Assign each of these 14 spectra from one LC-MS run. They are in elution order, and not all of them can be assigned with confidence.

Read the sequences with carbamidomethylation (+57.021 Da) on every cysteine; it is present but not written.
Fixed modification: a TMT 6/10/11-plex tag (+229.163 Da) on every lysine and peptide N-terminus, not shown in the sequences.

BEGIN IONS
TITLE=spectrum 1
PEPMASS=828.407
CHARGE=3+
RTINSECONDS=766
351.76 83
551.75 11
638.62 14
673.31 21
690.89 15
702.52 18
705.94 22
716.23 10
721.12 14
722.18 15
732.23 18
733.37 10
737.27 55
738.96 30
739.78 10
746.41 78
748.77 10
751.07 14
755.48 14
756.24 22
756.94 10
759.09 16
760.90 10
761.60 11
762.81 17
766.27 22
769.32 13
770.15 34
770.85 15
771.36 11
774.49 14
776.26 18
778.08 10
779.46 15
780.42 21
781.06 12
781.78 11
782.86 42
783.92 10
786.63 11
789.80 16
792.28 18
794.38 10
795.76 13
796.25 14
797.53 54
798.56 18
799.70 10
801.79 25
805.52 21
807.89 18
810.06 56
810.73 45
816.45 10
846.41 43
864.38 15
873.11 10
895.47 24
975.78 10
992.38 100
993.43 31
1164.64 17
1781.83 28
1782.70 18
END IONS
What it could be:
1. KDGSGGASGTSQPSSGGGSSNSR: 90%
Source protein: Cyclin-dependent kinase 12 (Cdk12, Q14AX6)
Residues: 11-33
Stretches of unproven order: K1-D2, G3-S4, A7-Q12, G16-R23
Fragment ions:
351.76,b2++
673.31,b11-H2O++
702.52,b2
721.12,y8
737.27,b12-H2O++
746.41,b12++
762.81,y17++
846.41,b4
873.11,b15-H2O++
895.47,y10
992.38,y11
993.43,y11 isotope
1781.83,y21
1782.70,y21 isotope

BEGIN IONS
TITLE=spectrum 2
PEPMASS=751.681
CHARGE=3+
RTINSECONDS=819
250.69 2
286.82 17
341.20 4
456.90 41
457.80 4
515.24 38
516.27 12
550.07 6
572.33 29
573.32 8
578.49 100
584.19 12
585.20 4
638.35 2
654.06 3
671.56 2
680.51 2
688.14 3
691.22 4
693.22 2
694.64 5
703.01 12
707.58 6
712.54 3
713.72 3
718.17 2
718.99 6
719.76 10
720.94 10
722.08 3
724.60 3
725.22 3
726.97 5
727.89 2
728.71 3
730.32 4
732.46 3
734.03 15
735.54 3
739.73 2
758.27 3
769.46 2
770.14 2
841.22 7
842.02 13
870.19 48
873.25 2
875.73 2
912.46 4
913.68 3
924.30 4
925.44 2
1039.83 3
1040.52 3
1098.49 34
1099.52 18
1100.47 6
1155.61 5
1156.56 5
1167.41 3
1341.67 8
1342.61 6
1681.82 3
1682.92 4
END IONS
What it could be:
1. RADPQDGADPQDGADPQDR: 99%
Source protein: Germ cell nuclear acidic protein (Gcna, A0A1D9BZF0)
Residues: 416-434
Stretches of unproven order: R1-D3, P4-Q5, G7-A8, P10-Q11, G13-D15, P16-R19
Fragment ions:
286.82,b3++
456.90,b6++
515.24,y4
516.27,y4 isotope
572.33,b3
573.32,b3 isotope
578.49,b9++
671.56,y13++
719.76,y14-H2O++
728.71,y14++
758.27,y7
769.46,a5
870.19,b15++
873.25,y8
912.46,b6
1040.52,b8
1098.49,y10
1099.52,y10 isotope
1155.61,b9
1341.67,y13
1342.61,y13 isotope
1681.82,y16

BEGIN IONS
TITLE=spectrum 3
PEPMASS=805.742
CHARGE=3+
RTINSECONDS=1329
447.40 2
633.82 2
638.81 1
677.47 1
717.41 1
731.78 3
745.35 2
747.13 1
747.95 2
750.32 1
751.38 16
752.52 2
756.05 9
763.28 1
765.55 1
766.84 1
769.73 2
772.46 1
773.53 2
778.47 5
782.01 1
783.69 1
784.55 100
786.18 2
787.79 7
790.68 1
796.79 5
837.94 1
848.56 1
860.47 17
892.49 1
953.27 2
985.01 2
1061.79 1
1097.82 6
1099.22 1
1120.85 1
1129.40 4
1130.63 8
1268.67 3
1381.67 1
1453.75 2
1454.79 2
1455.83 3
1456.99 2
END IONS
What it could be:
1. GESESEAKGEM[+15.9949]ETEAK: 90%
Source protein: Germ cell nuclear acidic protein (Gcna, A0A1D9BZF0)
Stretches of unproven order: G1-E6, A7-E10, M11-E14, A15-K16
Fragment ions:
731.78,b10++
784.55,y10++
985.01,b14++

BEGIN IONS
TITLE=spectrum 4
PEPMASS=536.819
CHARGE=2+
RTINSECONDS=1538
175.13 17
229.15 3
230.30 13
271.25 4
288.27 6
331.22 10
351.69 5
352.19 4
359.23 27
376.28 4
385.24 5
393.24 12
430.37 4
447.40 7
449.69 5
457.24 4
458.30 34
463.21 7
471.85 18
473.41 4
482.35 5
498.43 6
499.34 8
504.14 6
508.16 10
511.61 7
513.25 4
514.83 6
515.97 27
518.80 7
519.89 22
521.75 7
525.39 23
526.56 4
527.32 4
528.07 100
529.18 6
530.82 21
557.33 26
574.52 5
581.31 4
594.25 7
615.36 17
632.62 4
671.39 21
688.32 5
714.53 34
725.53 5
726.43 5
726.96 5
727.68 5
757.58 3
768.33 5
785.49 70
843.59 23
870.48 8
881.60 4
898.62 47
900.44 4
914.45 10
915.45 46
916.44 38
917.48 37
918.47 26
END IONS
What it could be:
1. EVVNNIR: 98%
Source protein: DNA topoisomerase 2-alpha (Top2a, Q01320)
Residues: 870-876
Stretches of unproven order: none
Fragment ions:
175.13,y1
271.25,y2-NH3
288.27,y2
331.22,a1
359.23,b1
385.24,y3-NH3
430.37,a2
458.30,b2
499.34,y4-NH3
528.07,prec-H2O++
557.33,b3
615.36,y5
671.39,b4
714.53,y6
768.33,b5-NH3
785.49,b5
881.60,b6-NH3
898.62,b6

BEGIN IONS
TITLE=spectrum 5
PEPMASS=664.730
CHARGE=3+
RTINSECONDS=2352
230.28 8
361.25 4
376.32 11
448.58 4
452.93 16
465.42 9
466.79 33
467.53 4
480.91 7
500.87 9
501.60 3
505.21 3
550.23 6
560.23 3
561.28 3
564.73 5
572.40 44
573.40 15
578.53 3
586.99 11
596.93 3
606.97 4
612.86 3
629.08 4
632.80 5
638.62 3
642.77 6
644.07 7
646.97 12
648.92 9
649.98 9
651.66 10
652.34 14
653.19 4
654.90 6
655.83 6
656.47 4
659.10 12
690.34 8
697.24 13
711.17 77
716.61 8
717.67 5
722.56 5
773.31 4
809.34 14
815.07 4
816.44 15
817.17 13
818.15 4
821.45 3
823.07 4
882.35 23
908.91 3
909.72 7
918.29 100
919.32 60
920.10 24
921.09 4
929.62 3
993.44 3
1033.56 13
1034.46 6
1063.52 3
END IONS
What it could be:
1. MSLESSQAKPVK: 99%
Source protein: Proliferation marker protein Ki-67 (Mki67, E9PVX6)
Residues: 2178-2189
Stretches of unproven order: S2-L3, S5-Q7, P10-V11
Fragment ions:
361.25,b1
376.32,y1
465.42,y4++
500.87,y5++
561.28,b3
572.40,y3
573.40,y3 isotope
652.34,y8++
659.10,prec-H2O+++
690.34,b4
711.17,b9++
716.61,y9++
809.34,b11++
816.44,y11++
929.62,y4
1063.52,b8

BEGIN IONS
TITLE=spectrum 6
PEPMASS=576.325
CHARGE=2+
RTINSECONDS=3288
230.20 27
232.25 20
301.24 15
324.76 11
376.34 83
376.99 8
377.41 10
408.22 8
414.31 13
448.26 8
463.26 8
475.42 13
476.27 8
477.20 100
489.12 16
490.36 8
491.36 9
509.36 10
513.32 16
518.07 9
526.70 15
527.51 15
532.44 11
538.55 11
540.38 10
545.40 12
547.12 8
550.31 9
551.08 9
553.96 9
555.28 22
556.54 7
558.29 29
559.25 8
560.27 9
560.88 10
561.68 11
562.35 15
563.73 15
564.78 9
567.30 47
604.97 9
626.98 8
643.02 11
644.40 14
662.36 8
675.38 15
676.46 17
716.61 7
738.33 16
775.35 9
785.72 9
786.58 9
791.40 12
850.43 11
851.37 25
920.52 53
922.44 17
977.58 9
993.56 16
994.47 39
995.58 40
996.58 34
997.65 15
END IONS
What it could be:
1. AIVMFEGR: 99%
Source protein: Histone-lysine N-methyltransferase, H3 lysine-36 specific (Nsd1, E9QAE4)
Residues: 383-390
Stretches of unproven order: none
Fragment ions:
232.25,y2
301.24,b1
414.31,b2
513.32,b3
567.30,prec-H2O++
644.40,b4
738.33,y6
791.40,b5
851.37,y7
920.52,b6
977.58,b7

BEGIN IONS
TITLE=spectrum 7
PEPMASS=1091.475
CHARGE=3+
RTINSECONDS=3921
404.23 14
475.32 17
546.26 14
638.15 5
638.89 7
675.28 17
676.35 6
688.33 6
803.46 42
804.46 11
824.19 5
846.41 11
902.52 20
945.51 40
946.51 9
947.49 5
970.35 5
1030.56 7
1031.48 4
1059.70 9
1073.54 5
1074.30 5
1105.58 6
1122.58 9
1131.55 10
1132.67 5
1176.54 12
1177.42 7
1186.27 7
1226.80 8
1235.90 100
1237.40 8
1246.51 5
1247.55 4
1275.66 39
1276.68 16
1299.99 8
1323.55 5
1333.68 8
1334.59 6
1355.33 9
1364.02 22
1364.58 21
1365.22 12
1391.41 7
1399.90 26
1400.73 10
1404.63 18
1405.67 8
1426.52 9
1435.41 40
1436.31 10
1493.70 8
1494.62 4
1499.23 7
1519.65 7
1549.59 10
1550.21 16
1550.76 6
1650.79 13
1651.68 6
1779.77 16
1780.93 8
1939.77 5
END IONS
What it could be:
1. EAEESAVCAVEDMECSDTQVQEAAQTR: 99%
Source protein: Serine/threonine-protein kinase VRK1 (Vrk1, Q80X41)
Residues: 361-387
Stretches of unproven order: E1-E4, S5-A6
Fragment ions:
404.23,y3
475.32,y4
546.26,y5
675.28,y6
676.35,y6 isotope
688.33,b4
803.46,y7
804.46,y7 isotope
846.41,b6
902.52,y8
945.51,b7
946.51,b7 isotope
970.35,b15++
1030.56,y9
1031.48,y9 isotope
1105.58,b8
1131.55,y10
1132.67,y10 isotope
1176.54,b9
1177.42,b9 isotope
1186.27,b19++
1226.80,b20-H2O++
1235.90,b20++
1246.51,y11
1247.55,y11 isotope
1275.66,b10
1276.68,b10 isotope
1333.68,y12
1334.59,y12 isotope
1355.33,b22-H2O++
1364.02,b22++
1399.90,b23++
1404.63,b11
1405.67,b11 isotope
1435.41,b24++
1493.70,y13
1494.62,y13 isotope
1499.23,b25++
1519.65,b12
1549.59,b26++
1650.79,b13
1651.68,b13 isotope
1779.77,b14
1780.93,b14 isotope
1939.77,b15

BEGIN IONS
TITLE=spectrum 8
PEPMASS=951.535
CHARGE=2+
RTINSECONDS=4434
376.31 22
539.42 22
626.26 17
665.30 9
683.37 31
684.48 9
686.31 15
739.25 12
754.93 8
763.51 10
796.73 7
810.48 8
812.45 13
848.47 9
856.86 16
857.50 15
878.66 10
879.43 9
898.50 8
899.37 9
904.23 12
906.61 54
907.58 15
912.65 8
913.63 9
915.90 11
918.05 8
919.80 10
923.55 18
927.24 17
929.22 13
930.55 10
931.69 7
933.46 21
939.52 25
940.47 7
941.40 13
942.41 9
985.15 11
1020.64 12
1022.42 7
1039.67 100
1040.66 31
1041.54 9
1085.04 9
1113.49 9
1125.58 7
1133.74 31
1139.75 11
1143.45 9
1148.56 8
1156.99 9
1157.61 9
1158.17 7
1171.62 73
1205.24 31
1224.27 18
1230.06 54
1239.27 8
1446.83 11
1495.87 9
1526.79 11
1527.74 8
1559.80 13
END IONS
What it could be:
1. ILTQNIQVIQDTMR: 90%
Stretches of unproven order: T3-I6, Q7-V8, I9-D11, T12-R14
Fragment ions:
539.42,b3-H2O
763.51,y6
912.65,b6
1022.42,b7-H2O
1139.75,b8
1446.83,y12
1495.87,b11
1559.80,y13

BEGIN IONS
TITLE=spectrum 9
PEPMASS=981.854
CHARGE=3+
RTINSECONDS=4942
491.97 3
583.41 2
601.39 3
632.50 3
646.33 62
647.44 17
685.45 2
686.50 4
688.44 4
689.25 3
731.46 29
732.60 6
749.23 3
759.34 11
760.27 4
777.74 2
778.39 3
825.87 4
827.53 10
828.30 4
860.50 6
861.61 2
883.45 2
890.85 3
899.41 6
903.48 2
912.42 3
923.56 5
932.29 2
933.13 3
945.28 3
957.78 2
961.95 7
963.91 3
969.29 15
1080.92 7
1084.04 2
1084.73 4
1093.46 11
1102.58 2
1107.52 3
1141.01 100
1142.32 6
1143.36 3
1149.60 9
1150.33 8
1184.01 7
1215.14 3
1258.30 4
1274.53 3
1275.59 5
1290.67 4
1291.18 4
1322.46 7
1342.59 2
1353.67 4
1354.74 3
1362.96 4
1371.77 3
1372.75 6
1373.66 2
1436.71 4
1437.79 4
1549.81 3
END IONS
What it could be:
1. TTVTVPSDGGPIEAVSTIETLPSWTR: 90%
Source protein: Rac GTPase-activating protein 1 (Racgap1, Q9WVM1)
Residues: 220-245
Stretches of unproven order: T1-T4, P6-V15, S16-T17, I18-E19, P22-R26
Fragment ions:
632.50,b4
646.33,y5
647.44,y5 isotope
731.46,b5
732.60,b5 isotope
759.34,y6
760.27,y6 isotope
827.53,b15++
860.50,y7
861.61,y7 isotope
969.29,b18-H2O++
1093.46,b20++
1102.58,y9
1141.01,b21-H2O++
1149.60,b21++
1290.67,y11
1371.77,y12-H2O
1372.75,y12-NH3
1373.66,y12-NH3 isotope

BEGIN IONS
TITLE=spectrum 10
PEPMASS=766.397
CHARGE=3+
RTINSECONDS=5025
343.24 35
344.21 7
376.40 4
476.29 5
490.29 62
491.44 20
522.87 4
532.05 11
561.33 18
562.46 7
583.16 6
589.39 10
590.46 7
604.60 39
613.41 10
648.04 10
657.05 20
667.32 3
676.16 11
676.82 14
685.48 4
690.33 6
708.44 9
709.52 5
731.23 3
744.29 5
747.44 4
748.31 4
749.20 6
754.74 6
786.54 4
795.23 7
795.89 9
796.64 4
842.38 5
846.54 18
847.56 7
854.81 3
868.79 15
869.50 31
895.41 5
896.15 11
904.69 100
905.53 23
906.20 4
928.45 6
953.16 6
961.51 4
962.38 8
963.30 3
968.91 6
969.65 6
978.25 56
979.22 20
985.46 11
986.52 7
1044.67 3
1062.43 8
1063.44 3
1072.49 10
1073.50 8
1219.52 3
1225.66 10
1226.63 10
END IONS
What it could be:
1. FVLTGVDTYSGYGFAFPAR: 99%
Source protein: Pro-Pol-dUTPase polyprotein (pro-pol-dUTPase, V9H0W7)
Residues: 851-869
Stretches of unproven order: F1-V2, T4-V6, D7-T8, Y12-G13, P17-R19
Fragment ions:
343.24,y3
476.29,b2
490.29,y4
491.44,y4 isotope
532.05,b8++
561.33,y5
562.46,y5 isotope
589.39,b3
604.60,b9-H2O++
613.41,b9++
648.04,b10-H2O++
657.05,b10++
685.48,b11++
708.44,y6
709.52,y6 isotope
786.54,b13-H2O++
846.54,b6
847.56,b6 isotope
868.79,b14++
904.69,b15++
928.45,y8
978.25,b16++
985.46,y9
986.52,y9 isotope
1044.67,b8-H2O
1072.49,y10
1225.66,b9
1226.63,b9 isotope

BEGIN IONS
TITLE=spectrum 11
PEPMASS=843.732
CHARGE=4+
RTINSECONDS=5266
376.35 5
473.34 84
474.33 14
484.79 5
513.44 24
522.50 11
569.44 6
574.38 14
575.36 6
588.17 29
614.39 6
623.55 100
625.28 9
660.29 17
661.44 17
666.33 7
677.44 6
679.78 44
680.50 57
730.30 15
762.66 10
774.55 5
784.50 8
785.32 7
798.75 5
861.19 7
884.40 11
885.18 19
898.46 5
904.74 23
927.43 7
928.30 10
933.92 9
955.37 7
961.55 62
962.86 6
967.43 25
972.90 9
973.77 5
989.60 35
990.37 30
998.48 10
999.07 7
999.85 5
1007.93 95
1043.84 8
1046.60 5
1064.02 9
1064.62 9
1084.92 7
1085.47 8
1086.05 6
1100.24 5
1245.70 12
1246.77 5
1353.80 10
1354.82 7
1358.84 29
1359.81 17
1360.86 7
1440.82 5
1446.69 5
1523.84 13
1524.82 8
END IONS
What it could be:
1. ILLSQTTGMAIPLQASSLDDISLLSTPK: 90%
Source protein: Nucleoprotein TPR (Tpr, F6ZDS4)
Residues: 690-717
Stretches of unproven order: I1-L3, S4-Q5, T6-G8, M9-A10, P12-A15, S17-D19, D20-L23
Fragment ions:
376.35,y1
473.34,y2
474.33,y2 isotope
522.50,b8++
569.44,b3
574.38,y3
575.36,y3 isotope
623.55,b10++
661.44,y4
774.55,y5
784.50,b5
884.40,b15++
928.30,b16++
1007.93,y17++
1064.02,y18++
1085.47,b19++
1245.70,b10
1246.77,b10 isotope
1358.84,b11
1359.81,b11 isotope

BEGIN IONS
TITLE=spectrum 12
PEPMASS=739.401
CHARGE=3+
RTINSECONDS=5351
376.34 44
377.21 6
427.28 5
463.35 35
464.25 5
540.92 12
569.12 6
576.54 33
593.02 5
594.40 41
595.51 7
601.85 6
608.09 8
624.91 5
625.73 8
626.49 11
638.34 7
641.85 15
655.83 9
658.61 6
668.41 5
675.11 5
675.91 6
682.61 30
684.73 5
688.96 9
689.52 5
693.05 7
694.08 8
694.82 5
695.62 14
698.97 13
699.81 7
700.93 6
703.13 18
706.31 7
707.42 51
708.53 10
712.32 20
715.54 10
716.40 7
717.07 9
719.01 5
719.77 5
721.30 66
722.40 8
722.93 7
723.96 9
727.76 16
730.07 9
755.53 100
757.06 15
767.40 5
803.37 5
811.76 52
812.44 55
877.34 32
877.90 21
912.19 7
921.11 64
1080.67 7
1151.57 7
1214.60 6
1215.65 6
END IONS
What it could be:
1. LYTVCDVAMNIIMSK: 99%
Source protein: Sister chromatid cohesion protein PDS5 homolog B (Pds5b, Q4VA53)
Residues: 1065-1079
Stretches of unproven order: L1-V4, D6-V7
Fragment ions:
376.34,y1
377.21,y1 isotope
463.35,y2
464.25,y2 isotope
540.92,b7++
569.12,y8++
576.54,b8++
594.40,y3
595.51,y3 isotope
641.85,b9++
675.91,y10++
698.97,b10++
706.31,b4
707.42,y4
708.53,y4 isotope
755.53,b11++
811.76,b12++
877.34,b13++
921.11,b14++
1080.67,b7
1151.57,b8

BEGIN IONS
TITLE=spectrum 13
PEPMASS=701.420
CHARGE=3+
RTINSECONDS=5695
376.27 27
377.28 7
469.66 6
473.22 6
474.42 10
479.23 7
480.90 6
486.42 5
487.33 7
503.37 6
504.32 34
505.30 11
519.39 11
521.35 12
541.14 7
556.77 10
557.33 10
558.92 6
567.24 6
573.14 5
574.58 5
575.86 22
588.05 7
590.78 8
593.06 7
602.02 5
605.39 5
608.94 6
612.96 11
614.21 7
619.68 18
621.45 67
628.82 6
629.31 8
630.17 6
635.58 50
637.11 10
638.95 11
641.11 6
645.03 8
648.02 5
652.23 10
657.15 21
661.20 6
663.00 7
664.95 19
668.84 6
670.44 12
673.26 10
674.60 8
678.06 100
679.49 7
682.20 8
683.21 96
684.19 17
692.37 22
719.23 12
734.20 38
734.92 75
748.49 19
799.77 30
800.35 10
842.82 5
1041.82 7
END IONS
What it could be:
1. IVVGALQMAEILMQK: 90%
Source protein: E3 ubiquitin-protein ligase TRIP12 (Trip12, G5E870)
Residues: 931-945
Stretches of unproven order: I1-M8
Fragment ions:
376.27,y1
377.28,y1 isotope
486.42,y2-H2O
504.32,y2
505.30,y2 isotope
521.35,b8++
557.33,b9++
621.45,b10++
635.58,y3
678.06,b11++
734.92,b12++
748.49,y4
800.35,b13++
1041.82,b8

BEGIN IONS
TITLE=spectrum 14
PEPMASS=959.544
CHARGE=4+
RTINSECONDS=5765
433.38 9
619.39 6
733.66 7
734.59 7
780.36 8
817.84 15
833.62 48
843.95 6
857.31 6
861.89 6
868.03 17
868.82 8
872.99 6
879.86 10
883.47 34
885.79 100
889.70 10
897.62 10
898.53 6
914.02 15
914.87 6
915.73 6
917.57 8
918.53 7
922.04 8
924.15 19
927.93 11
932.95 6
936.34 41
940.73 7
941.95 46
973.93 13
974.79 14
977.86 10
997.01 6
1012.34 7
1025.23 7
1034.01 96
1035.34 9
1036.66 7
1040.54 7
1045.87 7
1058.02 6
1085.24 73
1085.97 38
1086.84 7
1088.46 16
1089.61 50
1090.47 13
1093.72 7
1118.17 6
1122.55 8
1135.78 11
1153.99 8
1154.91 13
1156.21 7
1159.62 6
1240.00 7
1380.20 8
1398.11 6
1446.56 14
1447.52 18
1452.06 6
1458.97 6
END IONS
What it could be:
1. LGLAEQSVLAALAQAVSLTPPGQEFPTVVVDAGK: 60%
Fragment ions:
433.38,y2
619.39,y4
833.62,b15++
885.79,y15++
917.57,b17-H2O++
936.34,y16++
1034.01,b19++
1085.24,y19++

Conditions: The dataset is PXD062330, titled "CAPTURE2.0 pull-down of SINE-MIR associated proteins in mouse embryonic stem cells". The sample derives from Mus musculus. Sample details: strain: embryonic stem cells; material: cells; extract: CAPTURE2.0 biotin pull-down (biotinylated dCas9 with MIR-targeting sgRNAs). Proteolytic enzyme: trypsin. Fragmentation: CID; instrument: Orbitrap Eclipse. Fragments were measured at unit resolution, so match them within 0.5 m/z.